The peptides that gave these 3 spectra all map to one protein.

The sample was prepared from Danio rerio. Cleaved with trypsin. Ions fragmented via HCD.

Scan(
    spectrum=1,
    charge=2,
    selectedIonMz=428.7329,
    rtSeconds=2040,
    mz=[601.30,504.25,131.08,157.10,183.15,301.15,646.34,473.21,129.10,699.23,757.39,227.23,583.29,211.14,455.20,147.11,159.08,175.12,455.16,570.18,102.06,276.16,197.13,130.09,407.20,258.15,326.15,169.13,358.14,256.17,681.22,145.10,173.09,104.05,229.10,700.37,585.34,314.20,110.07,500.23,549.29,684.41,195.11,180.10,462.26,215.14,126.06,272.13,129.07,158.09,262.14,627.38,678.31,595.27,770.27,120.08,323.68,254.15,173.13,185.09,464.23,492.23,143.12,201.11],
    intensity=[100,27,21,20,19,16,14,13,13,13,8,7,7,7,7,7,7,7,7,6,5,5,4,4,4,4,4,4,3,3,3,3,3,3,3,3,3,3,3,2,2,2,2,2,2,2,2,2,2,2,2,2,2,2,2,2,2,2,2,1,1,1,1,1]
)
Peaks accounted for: 102.06 [Imm-E], 104.05 [Imm-M], 129.10 [a2], 130.09 [y1-NH3], 147.11 [y1], 157.10 [b2], 169.13 [internal VP-CO], 195.11 [internal PP], 197.13 [internal VP], 201.11 [internal PM-CO], 229.10 [internal PM], 254.15 [internal GVP], 256.17 [b3], 258.15 [y2-H2O], 276.16 [y2], 301.15 [y5++], 326.15 [internal PPM], 358.14 [internal PME], 407.20 [y3], 455.20 [internal PPME], 504.25 [y4], 583.29 [y5-H2O], 601.30 [y5], 700.37 [y6], 757.39 [y7]
Peptide call: VGVPPMEK (confidence 99%)

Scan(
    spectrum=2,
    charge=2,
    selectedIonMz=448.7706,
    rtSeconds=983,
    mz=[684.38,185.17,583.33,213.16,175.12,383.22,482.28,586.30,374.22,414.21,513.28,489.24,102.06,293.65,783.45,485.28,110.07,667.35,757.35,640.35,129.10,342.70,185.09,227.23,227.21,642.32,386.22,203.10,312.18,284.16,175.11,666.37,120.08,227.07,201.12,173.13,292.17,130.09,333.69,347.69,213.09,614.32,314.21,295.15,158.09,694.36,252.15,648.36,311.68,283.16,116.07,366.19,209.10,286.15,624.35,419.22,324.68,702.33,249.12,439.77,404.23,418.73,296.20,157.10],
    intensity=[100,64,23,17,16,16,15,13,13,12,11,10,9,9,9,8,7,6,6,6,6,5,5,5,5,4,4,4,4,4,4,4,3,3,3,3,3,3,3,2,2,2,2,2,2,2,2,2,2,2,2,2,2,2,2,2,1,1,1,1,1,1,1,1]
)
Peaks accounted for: 110.07 [Imm-H], 158.09 [y1-NH3], 173.13 [internal VT-CO], 175.11 [internal TT-CO], 175.12 [y1], 185.09 [internal TT-H2O], 185.17 [a2], 201.12 [internal VT], 203.10 [internal TT], 209.10 [internal AH], 213.16 [b2], 283.16 [y5-H2O++], 292.17 [y5++], 295.15 [y2-NH3], 296.20 [b3-H2O], 312.18 [y2], 314.21 [b3], 333.69 [y6-H2O++], 342.70 [y6++], 366.19 [y3-NH3], 383.22 [y3], 439.77 [parent-H2O++], 482.28 [y4], 583.33 [y5], 666.37 [y6-H2O], 667.35 [y6-NH3], 684.38 [y6], 783.45 [y7]
Peptide call: LVTTVAHR (confidence 99%)
Probably co-isolated: REGAVEDPDAQR (3+), giving 286.15 [b2], 374.22 [y3], 414.21 [b4], 489.24 [y4], 513.28 [b5], 586.30 [y5], 642.32 [b6], 757.35 [b7]

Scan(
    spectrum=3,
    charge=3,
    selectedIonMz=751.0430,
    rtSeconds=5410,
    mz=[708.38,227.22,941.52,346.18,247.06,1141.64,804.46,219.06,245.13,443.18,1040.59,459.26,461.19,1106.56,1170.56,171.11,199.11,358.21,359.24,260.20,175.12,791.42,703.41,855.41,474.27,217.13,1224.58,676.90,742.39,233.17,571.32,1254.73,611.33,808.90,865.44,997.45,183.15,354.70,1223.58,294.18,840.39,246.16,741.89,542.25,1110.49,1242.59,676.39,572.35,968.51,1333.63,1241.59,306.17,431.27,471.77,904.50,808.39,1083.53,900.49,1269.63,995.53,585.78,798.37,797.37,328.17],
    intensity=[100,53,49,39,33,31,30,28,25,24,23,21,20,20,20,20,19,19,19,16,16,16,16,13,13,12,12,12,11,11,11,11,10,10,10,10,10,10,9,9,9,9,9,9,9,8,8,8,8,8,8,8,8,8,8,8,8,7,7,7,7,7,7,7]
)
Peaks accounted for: 171.11 [a2], 175.12 [y1], 199.11 [b2], 246.16 [y2], 306.17 [y5++], 328.17 [b3-H2O], 346.18 [b3], 354.70 [y6++], 358.21 [internal PFL], 359.24 [y3], 431.27 [a4], 459.26 [b4], 474.27 [y4], 572.35 [b5], 585.78 [y10++], 611.33 [y5], 708.38 [y6], 791.42 [y7-CH4SO], 808.39 [y15-CH4SO++], 808.90 [y15-CH4SO++ 13C], 840.39 [y15++], 855.41 [y7], 900.49 [b9-H2O], 904.50 [y8-CH4SO], 968.51 [y8], 1083.53 [y9], 1106.56 [y10-CH4SO], 1170.56 [y10], 1333.63 [y11]
Peptide call: TPFLLSGTTYSDLM[Oxidation]PHDLAR (confidence 99%)

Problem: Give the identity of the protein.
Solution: Trifunctional enzyme subunit beta, mitochondrial (hadhb, Q7ZTH6).

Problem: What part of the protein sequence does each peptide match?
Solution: TPFLLSGTTYSDLMPHDLAR (59-78), VGVPPMEK (406-413), LVTTVAHR (434-441).

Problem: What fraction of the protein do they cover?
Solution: Sequence coverage is 8% (36 of 471 residues).